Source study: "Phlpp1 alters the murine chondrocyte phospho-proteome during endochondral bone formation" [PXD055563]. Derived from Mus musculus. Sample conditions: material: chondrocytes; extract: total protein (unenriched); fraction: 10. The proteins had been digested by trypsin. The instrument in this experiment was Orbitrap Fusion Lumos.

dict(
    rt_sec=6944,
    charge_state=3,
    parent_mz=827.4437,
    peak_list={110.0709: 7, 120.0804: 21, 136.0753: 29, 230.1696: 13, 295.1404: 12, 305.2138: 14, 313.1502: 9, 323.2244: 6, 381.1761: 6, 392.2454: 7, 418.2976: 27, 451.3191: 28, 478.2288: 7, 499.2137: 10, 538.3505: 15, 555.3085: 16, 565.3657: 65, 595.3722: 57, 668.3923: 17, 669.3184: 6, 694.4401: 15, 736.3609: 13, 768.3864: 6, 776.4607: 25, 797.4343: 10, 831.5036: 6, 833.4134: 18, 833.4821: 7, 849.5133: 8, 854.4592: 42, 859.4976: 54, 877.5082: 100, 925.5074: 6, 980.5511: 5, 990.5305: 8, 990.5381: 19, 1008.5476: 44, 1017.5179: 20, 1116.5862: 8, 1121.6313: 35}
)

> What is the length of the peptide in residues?
17 residues in total.

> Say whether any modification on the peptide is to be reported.
Yes, it has a TMTpro tag on the N-terminus, carbamidomethylation on C13 and a TMTpro tag on K17.

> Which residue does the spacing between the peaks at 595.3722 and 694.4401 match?
The match is valine (V): gap 99.0679, residue mass 99.0684.

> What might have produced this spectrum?
[TMTpro]-LFPNTMLFASEAC[Carbamidomethyl]VGSK[TMTpro], confident

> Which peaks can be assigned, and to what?
451.32 [y1], 538.35 [y2], 595.37 [y3], 694.44 [y4], 925.51 [y6], 418.30 [b1], 565.37 [b2], 776.46 [b4], 877.51 [b5], 1008.55 [b6], 1121.63 [b7], 859.50 [b5-18], 990.54 [b6-18], 849.51 [a5], 980.55 [a6], 295.14 [internal PNT-18], 313.15 [internal PNT], 120.08 [F immonium], 305.21 [tag ion]

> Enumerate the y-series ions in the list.
y1, y2, y3, y4 and y6.

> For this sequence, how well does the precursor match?
Since the calculated m/z is 827.4440, the error works out to -0.3 ppm.

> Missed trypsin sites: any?
Zero.